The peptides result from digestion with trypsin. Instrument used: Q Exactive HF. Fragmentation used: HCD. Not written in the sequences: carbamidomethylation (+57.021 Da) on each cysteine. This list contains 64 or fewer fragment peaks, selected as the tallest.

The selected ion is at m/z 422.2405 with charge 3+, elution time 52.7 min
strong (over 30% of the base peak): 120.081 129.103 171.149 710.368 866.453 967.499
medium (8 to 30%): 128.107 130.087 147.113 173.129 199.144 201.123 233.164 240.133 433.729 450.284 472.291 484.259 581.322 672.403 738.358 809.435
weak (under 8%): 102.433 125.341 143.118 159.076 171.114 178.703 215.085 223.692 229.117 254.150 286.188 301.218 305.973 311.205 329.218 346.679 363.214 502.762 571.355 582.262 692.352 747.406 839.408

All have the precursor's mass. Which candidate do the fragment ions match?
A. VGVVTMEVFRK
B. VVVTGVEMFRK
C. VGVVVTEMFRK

Option B: VVVTGVEMFRK. Matching b and y ions: 3 for A, 10 for B and 4 for C.

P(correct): 0.99
Labelled peaks:
171.149  a2
710.368  y5
866.453  y7
967.499  y8
120.081  imm(F)
129.103  y1-H2O
199.144  b2
484.259  y8(2+)
173.129  int VT-CO
581.322  y4
147.113  y1
201.123  int VT
433.729  y7(2+)
130.087  y1-NH3
809.435  y6
450.284  y3
159.076  int TG
692.352  y5-H2O
346.679  y5-H2O(2+)
286.188  y2-NH3
229.117  int VE